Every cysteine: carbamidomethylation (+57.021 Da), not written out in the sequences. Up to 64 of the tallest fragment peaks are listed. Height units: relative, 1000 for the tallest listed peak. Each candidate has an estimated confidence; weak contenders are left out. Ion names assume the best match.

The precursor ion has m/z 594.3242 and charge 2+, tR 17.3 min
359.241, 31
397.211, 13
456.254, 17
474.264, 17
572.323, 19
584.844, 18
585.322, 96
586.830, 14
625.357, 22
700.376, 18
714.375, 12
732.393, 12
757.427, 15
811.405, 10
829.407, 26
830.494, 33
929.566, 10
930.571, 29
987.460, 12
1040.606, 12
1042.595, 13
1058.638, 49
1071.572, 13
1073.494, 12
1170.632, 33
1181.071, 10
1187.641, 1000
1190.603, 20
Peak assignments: 359.24 [y3], 456.25 [y4-18], 474.26 [y4], 585.32 [precursor-18^2], 700.38 [y6-17], 714.38 [b6], 811.41 [b7-18], 829.41 [b7], 830.49 [y7], 1187.64 [precursor]
Possible peptides: {"ELDLSRN[Deamidated]ALR": "60%"}

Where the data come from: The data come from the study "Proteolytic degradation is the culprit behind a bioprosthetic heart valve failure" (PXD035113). Sample species: Homo sapiens. The protease here was trypsin. Instrument of acquisition: maXis.